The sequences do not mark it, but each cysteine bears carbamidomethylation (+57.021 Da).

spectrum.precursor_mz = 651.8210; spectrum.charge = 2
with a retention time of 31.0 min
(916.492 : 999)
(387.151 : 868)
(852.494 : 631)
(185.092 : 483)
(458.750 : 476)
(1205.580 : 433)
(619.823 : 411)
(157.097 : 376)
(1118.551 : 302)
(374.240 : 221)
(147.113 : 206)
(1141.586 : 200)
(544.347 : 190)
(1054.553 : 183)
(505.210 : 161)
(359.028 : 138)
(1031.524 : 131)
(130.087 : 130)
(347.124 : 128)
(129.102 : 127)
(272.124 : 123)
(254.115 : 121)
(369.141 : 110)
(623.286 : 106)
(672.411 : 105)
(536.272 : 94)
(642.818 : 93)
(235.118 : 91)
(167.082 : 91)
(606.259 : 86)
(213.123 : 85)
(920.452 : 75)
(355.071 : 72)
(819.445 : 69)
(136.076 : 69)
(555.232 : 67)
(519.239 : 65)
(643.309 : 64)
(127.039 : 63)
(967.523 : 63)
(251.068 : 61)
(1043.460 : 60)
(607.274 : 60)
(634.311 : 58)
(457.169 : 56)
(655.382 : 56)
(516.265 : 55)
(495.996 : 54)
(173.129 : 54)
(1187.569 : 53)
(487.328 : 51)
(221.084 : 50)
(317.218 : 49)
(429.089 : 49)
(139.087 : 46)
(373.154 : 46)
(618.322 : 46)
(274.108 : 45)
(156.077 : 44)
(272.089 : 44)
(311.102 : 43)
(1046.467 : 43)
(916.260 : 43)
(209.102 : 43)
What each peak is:
y1-H2O: 129.102
y1-NH3: 130.087
y1: 147.113
a2: 157.097
b2-H2O: 167.082
b2: 185.092
b3-H2O: 254.115
b3: 272.124
y3: 317.218
b4-H2O: 369.141
int PM(ox)Q: 373.154
y4: 374.240
b4: 387.151
y9^2: 458.750
y5: 487.328
y10^2: 516.265
y6: 544.347
parent-CH4SO^2: 619.823
parent-H2O^2: 642.818
parent-NH3^2: 643.309
y7-NH3: 655.382
y7: 672.411
y8: 819.445
y9-CH4SO: 852.494
y9: 916.492
y10-CH4SO: 967.523
y10: 1031.524
y11-CH4SO: 1054.553
y11: 1118.551
y12-CH4SO: 1141.586
y12-H2O: 1187.569
y12: 1205.580
Best match: PSSDPM(ox)QGIGGIK
Match probability: 0.99
PTMs: oxidation on M6
Molecular formula: C54H91N15O20S
Precursor mass error: -0.8 ppm
Explained intensity: 77%
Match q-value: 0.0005
Protein: DNA, SC111 (AO090701000579, Q2U842)
Residues: 583-595
Precursor neutral mass: 1301.627 Da

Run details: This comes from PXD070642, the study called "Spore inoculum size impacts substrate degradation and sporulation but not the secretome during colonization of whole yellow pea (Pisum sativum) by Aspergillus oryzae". The study's record names Lathyrus oleraceus and Aspergillus oryzae RIB40. The sample: material: aqueous extract of colonized pea; time: 7 days; medium: whole yellow pea (solid-state fermentation). Protease used: trypsin. Acquisition was done on Orbitrap Exploris 480.